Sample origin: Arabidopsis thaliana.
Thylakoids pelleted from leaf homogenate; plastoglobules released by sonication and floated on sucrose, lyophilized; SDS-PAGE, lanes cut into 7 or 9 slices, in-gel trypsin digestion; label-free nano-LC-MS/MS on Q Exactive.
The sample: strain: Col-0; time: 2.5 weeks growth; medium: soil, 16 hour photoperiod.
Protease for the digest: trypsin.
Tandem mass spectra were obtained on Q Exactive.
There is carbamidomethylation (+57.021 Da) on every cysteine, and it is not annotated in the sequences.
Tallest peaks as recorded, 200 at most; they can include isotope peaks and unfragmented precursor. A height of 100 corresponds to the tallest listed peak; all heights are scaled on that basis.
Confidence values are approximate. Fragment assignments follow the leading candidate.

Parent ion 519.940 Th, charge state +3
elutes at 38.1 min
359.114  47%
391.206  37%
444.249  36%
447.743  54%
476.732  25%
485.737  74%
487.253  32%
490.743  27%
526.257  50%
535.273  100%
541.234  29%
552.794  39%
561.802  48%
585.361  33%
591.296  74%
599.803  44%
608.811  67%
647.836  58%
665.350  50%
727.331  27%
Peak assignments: y8-H2O^2+ 476.732, y8^2+ 485.737, b8^2+ 490.743, b9^2+ 526.257, y9^2+ 535.273, y10-H2O^2+ 599.803, y10^2+ 608.811, y11^2+ 665.350
Call: DLLFVRPDAVFNK with an aluminium ion in place of three protons (+23.958 Da) (unlocalised)
Match confidence: high